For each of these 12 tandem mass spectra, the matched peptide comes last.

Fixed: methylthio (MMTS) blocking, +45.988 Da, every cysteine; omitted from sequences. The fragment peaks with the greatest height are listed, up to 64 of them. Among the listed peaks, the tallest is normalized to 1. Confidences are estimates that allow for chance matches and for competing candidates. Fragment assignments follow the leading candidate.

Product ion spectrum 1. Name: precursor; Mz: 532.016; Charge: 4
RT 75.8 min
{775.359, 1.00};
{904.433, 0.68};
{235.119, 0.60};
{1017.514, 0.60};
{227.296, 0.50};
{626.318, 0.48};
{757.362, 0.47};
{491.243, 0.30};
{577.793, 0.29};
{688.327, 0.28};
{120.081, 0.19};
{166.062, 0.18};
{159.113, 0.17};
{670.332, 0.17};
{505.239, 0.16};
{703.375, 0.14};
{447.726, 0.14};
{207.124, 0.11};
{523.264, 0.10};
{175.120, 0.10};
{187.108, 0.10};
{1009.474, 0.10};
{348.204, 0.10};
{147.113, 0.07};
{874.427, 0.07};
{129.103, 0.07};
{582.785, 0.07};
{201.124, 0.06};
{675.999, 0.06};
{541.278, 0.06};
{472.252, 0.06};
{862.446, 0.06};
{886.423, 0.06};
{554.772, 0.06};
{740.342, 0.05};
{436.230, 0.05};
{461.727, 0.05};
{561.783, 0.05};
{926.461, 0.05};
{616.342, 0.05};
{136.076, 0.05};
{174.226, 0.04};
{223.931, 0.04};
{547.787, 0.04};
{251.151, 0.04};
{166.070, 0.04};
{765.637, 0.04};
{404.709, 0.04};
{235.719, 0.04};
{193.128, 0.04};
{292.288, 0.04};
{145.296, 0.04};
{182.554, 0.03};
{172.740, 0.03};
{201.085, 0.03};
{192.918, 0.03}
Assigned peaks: y1 = 175.120 | y3 = 436.230 | y4 = 523.264 | y5 = 670.332 | y6 = 757.362 | y7 = 904.433 | y8 = 1017.514 | y9++ = 577.793 | y10++ = 626.318 | y13+++ = 541.278 | y15++ = 926.461 | y17+++ = 675.999 | b2 = 187.108 | b8 = 874.427 | b10++ = 554.772 | y6-NH3 = 740.342 | y7-H2O = 886.423 | a2 = 159.113 | TV internal = 201.124 | PH-CO internal = 207.124 | PH internal = 235.119 | HL internal = 251.151 | PHL internal = 348.204 | TVRD internal = 472.252 | F immonium = 120.081
What it could be: {"VSSETVRDPHLFSFSFNR": "very strong"}
Cleavages seen: 13 of 17

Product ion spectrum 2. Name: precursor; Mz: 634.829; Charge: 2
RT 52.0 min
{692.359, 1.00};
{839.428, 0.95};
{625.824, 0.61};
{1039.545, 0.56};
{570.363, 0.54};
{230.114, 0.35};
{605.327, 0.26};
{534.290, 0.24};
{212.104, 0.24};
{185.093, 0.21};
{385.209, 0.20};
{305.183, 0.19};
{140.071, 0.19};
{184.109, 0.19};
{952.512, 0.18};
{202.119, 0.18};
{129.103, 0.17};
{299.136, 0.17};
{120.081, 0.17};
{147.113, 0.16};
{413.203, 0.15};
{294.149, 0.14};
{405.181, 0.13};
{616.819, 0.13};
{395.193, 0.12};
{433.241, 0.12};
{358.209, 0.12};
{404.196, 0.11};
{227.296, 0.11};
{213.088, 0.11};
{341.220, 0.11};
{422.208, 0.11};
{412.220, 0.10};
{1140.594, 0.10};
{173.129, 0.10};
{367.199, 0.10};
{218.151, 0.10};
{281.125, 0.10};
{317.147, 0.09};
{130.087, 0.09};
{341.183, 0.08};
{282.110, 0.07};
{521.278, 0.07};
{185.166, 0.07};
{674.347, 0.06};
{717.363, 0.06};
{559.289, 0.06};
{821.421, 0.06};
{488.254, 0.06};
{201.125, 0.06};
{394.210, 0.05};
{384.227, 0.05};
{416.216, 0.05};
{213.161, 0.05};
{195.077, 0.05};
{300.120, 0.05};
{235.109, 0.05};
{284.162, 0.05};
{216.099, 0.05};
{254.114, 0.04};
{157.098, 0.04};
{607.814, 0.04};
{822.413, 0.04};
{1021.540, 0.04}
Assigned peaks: y1 = 147.113 | y2 = 218.151 | y3 = 305.183 | y4 = 433.241 | y5 = 534.290 | y6 = 605.327 | y7 = 692.359 | y8 = 839.428 | y9 = 952.512 | y10 = 1039.545 | y11 = 1140.594 | b2 = 230.114 | b3 = 317.147 | y1-H2O = 129.103 | y1-NH3 = 130.087 | y2-NH3 = 201.125 | y4-NH3 = 416.216 | y7-H2O = 674.347 | y8-H2O = 821.421 | y10-H2O = 1021.540 | b2-H2O = 212.104 | b2-NH3 = 213.088 | b3-H2O = 299.136 | b3-NH3 = 300.120 | b4-H2O = 412.220 | b4-NH3 = 413.203 | b5-H2O = 559.289 | b7-H2O = 717.363 | a2 = 202.119 | prec-H2O++ = 625.824 | QS internal = 216.099 | FS internal = 235.109 | F immonium = 120.081
What it could be: {"QTSLFSATQSAK": "very strong"}
Cleavages seen: 11 of 11

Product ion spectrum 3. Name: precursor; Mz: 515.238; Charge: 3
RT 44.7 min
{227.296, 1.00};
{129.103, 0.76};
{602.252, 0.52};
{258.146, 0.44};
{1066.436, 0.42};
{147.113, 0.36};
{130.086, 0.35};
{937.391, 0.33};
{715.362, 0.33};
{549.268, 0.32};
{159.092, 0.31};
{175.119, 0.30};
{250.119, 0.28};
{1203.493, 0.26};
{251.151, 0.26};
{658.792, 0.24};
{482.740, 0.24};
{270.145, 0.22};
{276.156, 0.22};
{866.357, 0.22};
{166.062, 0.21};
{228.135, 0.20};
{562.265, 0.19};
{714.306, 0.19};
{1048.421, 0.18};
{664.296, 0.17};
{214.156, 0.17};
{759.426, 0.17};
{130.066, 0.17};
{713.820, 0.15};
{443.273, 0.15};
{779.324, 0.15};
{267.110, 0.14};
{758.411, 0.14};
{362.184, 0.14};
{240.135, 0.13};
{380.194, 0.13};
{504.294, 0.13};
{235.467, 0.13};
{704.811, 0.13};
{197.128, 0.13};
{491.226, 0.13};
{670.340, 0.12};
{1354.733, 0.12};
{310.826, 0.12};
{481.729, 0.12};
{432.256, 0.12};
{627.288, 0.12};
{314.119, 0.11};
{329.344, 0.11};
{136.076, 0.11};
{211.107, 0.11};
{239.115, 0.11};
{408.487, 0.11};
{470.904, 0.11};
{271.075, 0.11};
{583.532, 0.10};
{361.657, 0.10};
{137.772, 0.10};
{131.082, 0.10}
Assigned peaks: y1 = 147.113 | y2 = 276.156 | y4 = 549.268 | y5 = 664.296 | y6 = 779.324 | y7 = 866.357 | y8 = 937.391 | y9 = 1066.436 | y10 = 1203.493 | y10++ = 602.252 | y11++ = 658.792 | b2 = 228.135 | y1-H2O = 129.103 | y1-NH3 = 130.086 | y2-H2O = 258.146 | y9-H2O = 1048.421 | y12-H2O++ = 713.820 | y12-NH3++ = 714.306 | b2-NH3 = 211.107 | HE-CO internal = 239.115 | IH internal = 251.151 | HE internal = 267.110 | IHE-H2O internal = 362.184 | IHE internal = 380.194 | W immonium = 159.092
What it could be: {"VQIHEASDDSWEK": "very strong"}
Cleavages seen: 10 of 12

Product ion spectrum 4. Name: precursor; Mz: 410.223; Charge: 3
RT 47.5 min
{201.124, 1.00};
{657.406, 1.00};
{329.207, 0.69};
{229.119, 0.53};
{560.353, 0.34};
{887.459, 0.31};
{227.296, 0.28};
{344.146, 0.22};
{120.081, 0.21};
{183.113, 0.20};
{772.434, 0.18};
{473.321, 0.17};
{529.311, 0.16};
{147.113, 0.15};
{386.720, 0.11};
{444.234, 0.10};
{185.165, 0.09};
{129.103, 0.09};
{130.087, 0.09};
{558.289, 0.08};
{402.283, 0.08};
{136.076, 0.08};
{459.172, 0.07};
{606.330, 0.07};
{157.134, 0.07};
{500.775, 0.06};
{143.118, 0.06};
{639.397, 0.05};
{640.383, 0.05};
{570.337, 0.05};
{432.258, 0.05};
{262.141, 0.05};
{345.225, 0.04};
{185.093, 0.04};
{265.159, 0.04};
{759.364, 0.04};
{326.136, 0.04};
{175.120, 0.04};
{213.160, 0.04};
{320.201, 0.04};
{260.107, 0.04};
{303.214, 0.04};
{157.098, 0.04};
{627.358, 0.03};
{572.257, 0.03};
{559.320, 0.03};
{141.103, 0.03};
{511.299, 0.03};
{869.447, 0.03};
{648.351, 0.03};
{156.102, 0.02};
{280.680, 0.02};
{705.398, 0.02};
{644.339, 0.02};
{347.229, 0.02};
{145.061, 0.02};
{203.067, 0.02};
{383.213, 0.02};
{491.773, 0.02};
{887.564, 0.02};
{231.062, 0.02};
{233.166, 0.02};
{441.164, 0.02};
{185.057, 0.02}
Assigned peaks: y1 = 147.113 | y2 = 303.214 | y3 = 402.283 | y4 = 473.321 | y5 = 560.353 | y5++ = 280.680 | y6 = 657.406 | y6++ = 329.207 | y7 = 772.434 | y7++ = 386.720 | y8 = 887.459 | y8++ = 444.234 | y9++ = 500.775 | y10++ = 558.289 | b2 = 229.119 | b5 = 572.257 | y1-H2O = 129.103 | y1-NH3 = 130.087 | y6-H2O = 639.397 | y6-NH3 = 640.383 | y6-H2O++ = 320.201 | y8-H2O = 869.447 | y9-H2O++ = 491.773 | a2 = 201.124 | PS-CO internal = 157.098 | PS internal = 185.093 | DD-CO internal = 203.067 | DD internal = 231.062 | DLD internal = 344.146 | DLDD internal = 459.172 | PSAVR internal = 511.299
What it could be: {"LDLDDPSAVRK": "very strong"}
Cleavages seen: 10 of 10

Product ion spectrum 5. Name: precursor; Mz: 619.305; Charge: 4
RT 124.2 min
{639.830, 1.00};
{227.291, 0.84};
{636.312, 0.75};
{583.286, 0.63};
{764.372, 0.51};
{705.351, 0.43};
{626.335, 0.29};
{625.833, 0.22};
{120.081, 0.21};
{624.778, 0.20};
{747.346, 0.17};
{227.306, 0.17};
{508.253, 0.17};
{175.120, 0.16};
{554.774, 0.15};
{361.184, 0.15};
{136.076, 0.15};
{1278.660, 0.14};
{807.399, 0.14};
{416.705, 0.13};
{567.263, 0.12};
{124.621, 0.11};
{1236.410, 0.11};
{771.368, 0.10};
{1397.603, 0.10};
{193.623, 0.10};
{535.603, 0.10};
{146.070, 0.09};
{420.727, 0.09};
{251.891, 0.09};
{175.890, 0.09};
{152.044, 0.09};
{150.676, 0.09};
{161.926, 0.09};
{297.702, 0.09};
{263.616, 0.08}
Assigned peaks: y1 = 175.120 | y3 = 361.184 | y4 = 508.253 | y6 = 636.312 | y7 = 764.372 | b7++ = 416.705 | b9++ = 554.774 | b10++ = 583.286 | b11 = 1278.660 | b11++ = 639.830 | b12++ = 705.351 | y7-NH3 = 747.346 | F immonium = 120.081 | Y immonium = 136.076
What it could be: {"HLDTLHDYLGLMMAVQGAFADR": "strong"}
Cleavages seen: 10 of 21

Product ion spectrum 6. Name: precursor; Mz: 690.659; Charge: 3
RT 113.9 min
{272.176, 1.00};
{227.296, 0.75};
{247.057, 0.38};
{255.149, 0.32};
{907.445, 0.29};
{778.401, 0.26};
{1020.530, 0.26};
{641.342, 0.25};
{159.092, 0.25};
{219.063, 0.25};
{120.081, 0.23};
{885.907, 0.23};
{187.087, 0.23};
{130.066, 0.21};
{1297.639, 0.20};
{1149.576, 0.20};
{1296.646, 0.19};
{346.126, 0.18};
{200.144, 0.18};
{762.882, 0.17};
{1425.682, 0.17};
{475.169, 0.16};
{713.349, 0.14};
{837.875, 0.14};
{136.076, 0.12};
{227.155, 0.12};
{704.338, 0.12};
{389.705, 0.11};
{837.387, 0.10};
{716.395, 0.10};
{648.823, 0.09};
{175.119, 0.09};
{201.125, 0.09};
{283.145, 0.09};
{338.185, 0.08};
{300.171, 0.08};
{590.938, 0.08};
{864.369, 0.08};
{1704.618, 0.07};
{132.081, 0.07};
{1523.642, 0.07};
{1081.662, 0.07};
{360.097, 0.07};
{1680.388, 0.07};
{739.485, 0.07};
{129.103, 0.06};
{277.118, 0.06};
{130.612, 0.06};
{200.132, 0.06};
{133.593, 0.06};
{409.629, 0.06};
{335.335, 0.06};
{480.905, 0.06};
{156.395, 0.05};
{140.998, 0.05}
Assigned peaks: y1 = 175.119 | y2 = 338.185 | y5 = 641.342 | y6 = 778.401 | y6++ = 389.705 | y7 = 907.445 | y8 = 1020.530 | y9 = 1149.576 | y10 = 1296.646 | y10++ = 648.823 | y11 = 1425.682 | y11++ = 713.349 | y12++ = 762.882 | y13++ = 837.387 | y14++ = 885.907 | y14+++ = 590.938 | b2 = 300.171 | y11-H2O++ = 704.338 | a2 = 272.176 | PC-CO internal = 219.063 | PC internal = 247.057 | EF internal = 277.118 | PCV internal = 346.126 | PCVE internal = 475.169 | F immonium = 120.081 | Y immonium = 136.076 | W immonium = 159.092 | y10 isotope = 1297.639
What it could be: {"WIPCVEFELEHGFVYR": "very strong"}
Cleavages seen: 12 of 15

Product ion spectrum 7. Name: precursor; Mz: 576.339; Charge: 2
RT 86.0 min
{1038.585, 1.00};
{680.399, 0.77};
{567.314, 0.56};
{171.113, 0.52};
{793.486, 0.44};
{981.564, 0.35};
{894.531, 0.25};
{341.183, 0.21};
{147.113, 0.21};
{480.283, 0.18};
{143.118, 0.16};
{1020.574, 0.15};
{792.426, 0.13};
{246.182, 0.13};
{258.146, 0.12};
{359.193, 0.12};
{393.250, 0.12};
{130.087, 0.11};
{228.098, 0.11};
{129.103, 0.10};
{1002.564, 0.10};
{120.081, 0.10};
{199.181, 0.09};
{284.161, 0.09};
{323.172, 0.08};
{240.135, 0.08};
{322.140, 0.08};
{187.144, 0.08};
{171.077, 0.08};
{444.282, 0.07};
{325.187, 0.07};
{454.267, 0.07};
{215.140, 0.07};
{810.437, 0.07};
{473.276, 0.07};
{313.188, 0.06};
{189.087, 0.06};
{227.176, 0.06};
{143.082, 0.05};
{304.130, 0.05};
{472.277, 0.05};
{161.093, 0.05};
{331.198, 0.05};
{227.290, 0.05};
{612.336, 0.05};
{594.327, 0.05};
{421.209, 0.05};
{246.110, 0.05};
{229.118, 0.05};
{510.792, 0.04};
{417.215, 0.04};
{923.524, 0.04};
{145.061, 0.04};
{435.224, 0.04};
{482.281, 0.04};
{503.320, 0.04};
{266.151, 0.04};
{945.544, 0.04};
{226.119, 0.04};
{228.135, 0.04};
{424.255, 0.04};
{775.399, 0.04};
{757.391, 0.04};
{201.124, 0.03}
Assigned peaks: y1 = 147.113 | y2 = 246.182 | y3 = 393.250 | y4 = 480.283 | y5 = 567.314 | y5++ = 284.161 | y6 = 680.399 | y7 = 793.486 | y8 = 894.531 | y9 = 981.564 | y10 = 1038.585 | b2 = 171.113 | b3 = 258.146 | b4 = 359.193 | b5 = 472.277 | y1-H2O = 129.103 | y1-NH3 = 130.087 | y9-H2O++ = 482.281 | y10-H2O = 1020.574 | y10-H2O++ = 510.792 | b3-H2O = 240.135 | b4-H2O = 341.183 | b5-H2O = 454.267 | a2 = 143.118 | a4 = 331.198 | a5 = 444.282 | GS internal = 145.061 | ST-CO internal = 161.093 | ST-H2O internal = 171.077 | TL-CO internal = 187.144 | ST internal = 189.087 | LL-CO internal = 199.181 | LS internal = 201.124 | TL internal = 215.140 | LL internal = 227.176 | GST-H2O internal = 228.098 | GST internal = 246.110 | SSF-H2O internal = 304.130 | SSF internal = 322.140 | SSFV internal = 421.209 | LSSF internal = 435.224 | F immonium = 120.081
What it could be: {"IGSTLLSSFVK": "very strong"}
Cleavages seen: 10 of 10

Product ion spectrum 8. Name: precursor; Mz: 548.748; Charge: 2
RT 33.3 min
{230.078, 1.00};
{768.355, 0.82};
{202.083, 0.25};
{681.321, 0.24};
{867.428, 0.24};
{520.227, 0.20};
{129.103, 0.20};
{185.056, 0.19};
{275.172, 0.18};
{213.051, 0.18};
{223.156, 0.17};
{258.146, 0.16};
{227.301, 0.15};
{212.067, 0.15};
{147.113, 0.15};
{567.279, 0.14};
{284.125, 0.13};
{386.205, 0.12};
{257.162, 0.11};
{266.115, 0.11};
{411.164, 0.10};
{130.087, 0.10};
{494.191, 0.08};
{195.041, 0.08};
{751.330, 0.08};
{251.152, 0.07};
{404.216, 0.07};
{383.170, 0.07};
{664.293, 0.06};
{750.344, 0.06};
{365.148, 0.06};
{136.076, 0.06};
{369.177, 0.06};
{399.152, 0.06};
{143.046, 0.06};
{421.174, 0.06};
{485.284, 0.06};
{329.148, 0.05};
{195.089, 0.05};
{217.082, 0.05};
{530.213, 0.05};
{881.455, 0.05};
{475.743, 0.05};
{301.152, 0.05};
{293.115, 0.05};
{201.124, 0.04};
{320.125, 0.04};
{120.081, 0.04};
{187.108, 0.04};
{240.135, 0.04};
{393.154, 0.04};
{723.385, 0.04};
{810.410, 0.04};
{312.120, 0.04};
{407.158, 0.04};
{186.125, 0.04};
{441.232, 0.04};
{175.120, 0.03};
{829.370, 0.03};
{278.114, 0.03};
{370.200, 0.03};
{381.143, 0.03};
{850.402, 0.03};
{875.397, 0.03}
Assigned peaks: y1 = 147.113 | y2 = 275.172 | y3 = 404.216 | y4 = 567.279 | y5 = 681.321 | y6 = 768.355 | y7 = 867.428 | b2 = 230.078 | b3 = 329.148 | y1-H2O = 129.103 | y1-NH3 = 130.087 | y2-H2O = 257.162 | y2-NH3 = 258.146 | y3-H2O = 386.205 | y5-NH3 = 664.293 | y6-H2O = 750.344 | y6-NH3 = 751.330 | y7-NH3 = 850.402 | b2-H2O = 212.067 | b2-NH3 = 213.051 | b3-NH3 = 312.120 | b4-NH3 = 399.152 | a2 = 202.083 | a3 = 301.152 | VS internal = 187.108 | NY internal = 278.114 | YE internal = 293.115 | SNY internal = 365.148 | NYE internal = 407.158 | YEQ internal = 421.174 | SNYE internal = 494.191 | Y immonium = 136.076
What it could be: {"DNVSNYEQK": "very strong"}
Cleavages seen: 7 of 8

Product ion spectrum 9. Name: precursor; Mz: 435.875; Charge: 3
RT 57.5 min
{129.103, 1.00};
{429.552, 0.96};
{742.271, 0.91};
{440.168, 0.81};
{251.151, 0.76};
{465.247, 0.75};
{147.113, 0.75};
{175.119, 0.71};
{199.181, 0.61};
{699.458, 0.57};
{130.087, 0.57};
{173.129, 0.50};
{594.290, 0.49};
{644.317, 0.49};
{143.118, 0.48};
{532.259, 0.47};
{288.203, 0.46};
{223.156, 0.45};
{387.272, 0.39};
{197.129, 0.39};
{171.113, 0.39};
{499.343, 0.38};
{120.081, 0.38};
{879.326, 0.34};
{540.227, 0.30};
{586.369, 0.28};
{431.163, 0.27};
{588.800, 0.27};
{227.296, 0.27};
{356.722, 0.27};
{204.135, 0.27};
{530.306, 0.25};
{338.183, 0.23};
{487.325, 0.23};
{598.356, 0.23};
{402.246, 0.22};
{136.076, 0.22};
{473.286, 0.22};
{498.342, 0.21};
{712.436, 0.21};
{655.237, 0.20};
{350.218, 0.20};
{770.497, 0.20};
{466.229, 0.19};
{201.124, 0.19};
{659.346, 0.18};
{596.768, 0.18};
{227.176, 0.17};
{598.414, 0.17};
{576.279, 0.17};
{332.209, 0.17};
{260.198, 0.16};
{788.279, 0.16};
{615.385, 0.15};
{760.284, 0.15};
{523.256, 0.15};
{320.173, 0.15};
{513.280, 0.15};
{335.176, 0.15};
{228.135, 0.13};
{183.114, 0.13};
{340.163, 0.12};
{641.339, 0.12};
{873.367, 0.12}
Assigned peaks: y1 = 147.113 | y2 = 204.135 | y3 = 335.176 | y6 = 655.237 | y7 = 742.271 | y8 = 879.326 | y8++ = 440.168 | y10++ = 540.227 | y11++ = 596.768 | b2 = 227.176 | y1-H2O = 129.103 | y1-NH3 = 130.087 | y8-H2O++ = 431.163 | a2 = 199.181 | SLH-H2O internal = 320.173 | SLH internal = 338.183
What it could be: {"ILSLHSGCNMGK": "very strong"}
Cleavages seen: 8 of 11

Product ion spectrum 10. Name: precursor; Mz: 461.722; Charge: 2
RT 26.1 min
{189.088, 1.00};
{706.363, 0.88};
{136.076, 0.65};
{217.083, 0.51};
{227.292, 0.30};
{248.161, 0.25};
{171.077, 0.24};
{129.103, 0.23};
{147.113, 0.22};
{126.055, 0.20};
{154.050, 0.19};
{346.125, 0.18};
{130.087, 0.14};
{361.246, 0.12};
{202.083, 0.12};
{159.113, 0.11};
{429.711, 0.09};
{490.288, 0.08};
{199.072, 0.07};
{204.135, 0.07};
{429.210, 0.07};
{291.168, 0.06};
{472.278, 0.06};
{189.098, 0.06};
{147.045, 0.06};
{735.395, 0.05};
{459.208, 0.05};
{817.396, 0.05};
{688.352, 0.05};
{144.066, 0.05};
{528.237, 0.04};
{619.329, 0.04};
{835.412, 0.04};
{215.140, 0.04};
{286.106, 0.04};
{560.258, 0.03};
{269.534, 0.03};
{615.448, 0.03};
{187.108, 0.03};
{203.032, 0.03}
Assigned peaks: y1 = 147.113 | y2 = 248.161 | y3 = 361.246 | y4 = 490.288 | y5 = 619.329 | y6 = 706.363 | y7 = 835.412 | b2 = 217.083 | y1-H2O = 129.103 | y1-NH3 = 130.087 | y4-H2O = 472.278 | y6-H2O = 688.352 | y7-H2O = 817.396 | b2-H2O = 199.072 | b3-H2O = 286.106 | a2 = 189.088 | LT internal = 215.140 | ESE internal = 346.125 | SEEL internal = 459.208
What it could be: {"SESEELTK": "very strong"}
Cleavages seen: 7 of 7

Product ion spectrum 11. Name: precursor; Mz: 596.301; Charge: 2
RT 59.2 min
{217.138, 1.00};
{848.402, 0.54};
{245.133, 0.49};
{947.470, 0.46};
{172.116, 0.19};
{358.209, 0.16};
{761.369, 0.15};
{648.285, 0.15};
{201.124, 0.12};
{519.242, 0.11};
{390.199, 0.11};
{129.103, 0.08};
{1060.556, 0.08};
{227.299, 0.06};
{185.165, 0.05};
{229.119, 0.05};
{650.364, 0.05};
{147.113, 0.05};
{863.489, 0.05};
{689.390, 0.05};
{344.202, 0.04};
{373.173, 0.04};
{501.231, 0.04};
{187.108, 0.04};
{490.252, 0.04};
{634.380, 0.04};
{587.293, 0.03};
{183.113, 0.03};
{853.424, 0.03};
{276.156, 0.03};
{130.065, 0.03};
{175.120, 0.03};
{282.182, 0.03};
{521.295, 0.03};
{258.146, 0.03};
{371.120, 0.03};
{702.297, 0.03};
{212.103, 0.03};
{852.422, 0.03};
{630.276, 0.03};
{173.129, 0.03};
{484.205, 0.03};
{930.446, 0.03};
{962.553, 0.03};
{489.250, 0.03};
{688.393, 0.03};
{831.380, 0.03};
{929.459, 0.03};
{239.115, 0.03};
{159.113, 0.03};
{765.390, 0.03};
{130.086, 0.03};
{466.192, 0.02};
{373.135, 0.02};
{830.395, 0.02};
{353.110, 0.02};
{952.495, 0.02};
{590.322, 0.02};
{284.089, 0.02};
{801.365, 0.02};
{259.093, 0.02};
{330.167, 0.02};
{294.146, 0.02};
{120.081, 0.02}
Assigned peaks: y1 = 147.113 | y2 = 276.156 | y3 = 390.199 | y4 = 519.242 | y5 = 648.285 | y6 = 761.369 | y7 = 848.402 | y8 = 947.470 | y9 = 1060.556 | b2 = 245.133 | b3 = 344.202 | y1-H2O = 129.103 | y1-NH3 = 130.086 | y2-H2O = 258.146 | y3-NH3 = 373.173 | y4-H2O = 501.231 | y5-H2O = 630.276 | y7-H2O = 830.395 | y7-NH3 = 831.380 | y8-H2O = 929.459 | y8-NH3 = 930.446 | a2 = 217.138 | prec-H2O++ = 587.293 | VS-CO internal = 159.113 | SL-CO internal = 173.129 | SL-H2O internal = 183.113 | VS internal = 187.108 | SL internal = 201.124 | EE internal = 259.093 | SLE internal = 330.167 | EEN internal = 373.135
What it could be: {"MLVSLEENEK": "very strong"}
Cleavages seen: 9 of 9

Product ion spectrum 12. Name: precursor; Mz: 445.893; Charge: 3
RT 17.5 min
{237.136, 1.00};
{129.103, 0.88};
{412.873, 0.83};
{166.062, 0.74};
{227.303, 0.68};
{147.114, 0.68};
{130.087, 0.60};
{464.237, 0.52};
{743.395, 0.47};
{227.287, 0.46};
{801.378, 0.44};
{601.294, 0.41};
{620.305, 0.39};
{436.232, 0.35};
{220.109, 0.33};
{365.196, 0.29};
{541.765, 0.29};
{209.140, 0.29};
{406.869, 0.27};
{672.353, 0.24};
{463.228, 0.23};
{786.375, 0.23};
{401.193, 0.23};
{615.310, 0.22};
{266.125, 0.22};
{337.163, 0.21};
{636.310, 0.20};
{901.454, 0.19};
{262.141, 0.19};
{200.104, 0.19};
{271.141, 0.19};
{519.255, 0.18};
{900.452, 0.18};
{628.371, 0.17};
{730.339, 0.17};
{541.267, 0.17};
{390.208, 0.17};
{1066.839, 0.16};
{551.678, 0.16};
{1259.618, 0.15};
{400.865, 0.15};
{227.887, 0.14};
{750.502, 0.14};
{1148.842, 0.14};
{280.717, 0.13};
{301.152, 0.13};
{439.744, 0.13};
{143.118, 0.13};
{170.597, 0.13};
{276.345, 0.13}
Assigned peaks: y1 = 147.114 | y4 = 464.237 | y5 = 601.294 | y5++ = 301.152 | y6 = 730.339 | y7 = 801.378 | y7++ = 401.193 | y8 = 900.452 | y11+++ = 412.873 | b2 = 237.136 | b3 = 365.196 | b4 = 436.232 | y1-H2O = 129.103 | y1-NH3 = 130.087 | y10-H2O++ = 541.267 | y10-NH3++ = 541.765 | a2 = 209.140 | HQA internal = 337.163 | y8 isotope = 901.454
What it could be: {"VHQAVAEHTSEK": "very strong"}
Cleavages seen: 9 of 11

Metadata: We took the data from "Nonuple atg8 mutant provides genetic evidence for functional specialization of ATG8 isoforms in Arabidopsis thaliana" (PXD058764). Taxon: Arabidopsis thaliana. Conditions of this sample: strain: Col-0; material: seedlings, 7-day-old; extract: streptavidin pull-down of biotinylated proteins, on-bead trypsin digest. The peptides result from digestion with trypsin. Instrument and fragmentation method: Orbitrap Exploris 480, HCD.